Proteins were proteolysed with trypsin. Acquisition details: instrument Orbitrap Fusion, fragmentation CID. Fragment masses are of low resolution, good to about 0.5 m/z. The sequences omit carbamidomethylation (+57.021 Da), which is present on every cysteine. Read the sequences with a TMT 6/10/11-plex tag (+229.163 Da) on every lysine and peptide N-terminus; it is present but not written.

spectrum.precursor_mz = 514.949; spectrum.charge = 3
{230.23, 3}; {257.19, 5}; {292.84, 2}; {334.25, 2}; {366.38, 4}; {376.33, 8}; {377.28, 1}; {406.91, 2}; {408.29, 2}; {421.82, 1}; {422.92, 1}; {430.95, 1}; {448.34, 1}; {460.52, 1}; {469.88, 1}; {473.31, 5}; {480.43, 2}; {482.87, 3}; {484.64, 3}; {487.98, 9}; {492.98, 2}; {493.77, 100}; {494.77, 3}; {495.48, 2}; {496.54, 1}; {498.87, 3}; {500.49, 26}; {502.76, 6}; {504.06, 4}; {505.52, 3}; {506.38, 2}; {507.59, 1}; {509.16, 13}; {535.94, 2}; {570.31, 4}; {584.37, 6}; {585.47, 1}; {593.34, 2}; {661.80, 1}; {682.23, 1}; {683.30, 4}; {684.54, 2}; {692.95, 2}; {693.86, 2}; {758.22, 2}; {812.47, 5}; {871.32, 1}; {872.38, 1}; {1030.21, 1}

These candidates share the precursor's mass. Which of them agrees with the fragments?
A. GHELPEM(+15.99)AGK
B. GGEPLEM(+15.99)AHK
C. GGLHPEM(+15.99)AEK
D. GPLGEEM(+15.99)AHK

B, which is GGEPLEM(+15.99)AHK. In terms of matched b and y ions, the counts are 4 for A, 12 for B, 4 for C and 10 for D.

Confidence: 0.99
Identified fragments: p-H2O^3 at 509.16; y1 at 376.33; b6 at 812.47; b3 at 473.31; y2^2 at 257.19; b5 at 683.30; b4 at 570.31; y4^2 at 366.38; y7^2 at 535.94; y1 iso1 at 377.28